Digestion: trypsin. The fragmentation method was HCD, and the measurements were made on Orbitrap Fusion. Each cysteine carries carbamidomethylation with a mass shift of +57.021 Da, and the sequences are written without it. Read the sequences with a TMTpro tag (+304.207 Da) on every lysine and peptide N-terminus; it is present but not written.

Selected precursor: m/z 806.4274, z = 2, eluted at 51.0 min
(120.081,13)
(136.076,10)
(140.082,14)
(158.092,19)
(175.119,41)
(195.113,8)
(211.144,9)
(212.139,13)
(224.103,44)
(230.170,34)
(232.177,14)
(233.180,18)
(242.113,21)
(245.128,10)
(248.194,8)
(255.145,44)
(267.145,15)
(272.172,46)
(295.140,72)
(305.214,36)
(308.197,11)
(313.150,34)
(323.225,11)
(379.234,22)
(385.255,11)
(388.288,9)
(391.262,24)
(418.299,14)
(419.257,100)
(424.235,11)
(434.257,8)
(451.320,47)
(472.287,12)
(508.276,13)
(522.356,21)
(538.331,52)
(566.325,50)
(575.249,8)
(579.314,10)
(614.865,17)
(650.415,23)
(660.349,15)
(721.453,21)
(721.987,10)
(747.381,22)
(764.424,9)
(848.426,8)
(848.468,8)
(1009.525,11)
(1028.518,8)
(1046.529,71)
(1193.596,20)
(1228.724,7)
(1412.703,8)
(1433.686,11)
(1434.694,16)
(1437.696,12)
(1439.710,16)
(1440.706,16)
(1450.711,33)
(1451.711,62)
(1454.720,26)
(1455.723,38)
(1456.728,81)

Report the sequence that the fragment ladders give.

Since the precursor at m/z 806.4274 has charge 2+, its neutral mass is 1610.840 Da.

y ions in order from the C-terminus, measured from water plus a proton (19.018):
y1 175.119: +156.101 = R
y2 272.172: +97.053 = P
y3 385.255: +113.083 = L/I
y4 472.287: +87.032 = S
y6 660.349: +188.062 = maybe G + M, or S + T; order not shown
y7 747.381: +87.032 = S
y8 848.426: +101.045 = T
y10 1046.529: +198.103 = maybe P + T; order not shown
y11 1193.596: +147.067 = F
The last y ion falls 418.25 short of MH+, which corresponds to N with the terminal +304.21

b series, read from the N-terminus, beginning at a proton (1.007):
b1 419.257: +418.250 = N with the terminal +304.21
b2 566.325: +147.068 = F
b4 764.424: +198.099 = maybe P + T; order not shown
b? 1009.525: +245.101 = maybe M + N; order not shown

From b 1009.525, y 660.349 and the neutral mass: 57.02 = G
From b 1009.525, y 472.287 and the neutral mass: 131.04 = M

From these steps alone: NF[198.099 Da]TSGMSLPR. I and L are not distinguished.

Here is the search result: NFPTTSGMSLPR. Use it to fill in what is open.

198.099 Da is PT, whose residues add up to 198.100.
The whole peptide comes to 1610.841 Da, against 1610.840 measured.

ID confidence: 0.99
Fragment annotation: b1 at 419.26 | y10 at 1046.53 | a2 at 538.33 | b2 at 566.33 | y2 at 272.17 | y2-17 at 255.15 | y1 at 175.12 | whole tag at 305.21 | a1 at 391.26 | y7 at 747.38 | y11 at 1193.60 | y1-17 at 158.09 | y6 at 660.35 | immonium F at 120.08 | y4 at 472.29 | y3 at 385.26 | b7 at 1009.53 | b4 at 764.42 | y8 at 848.43 | y10-18 at 1028.52 | int. PTTSGM at 575.25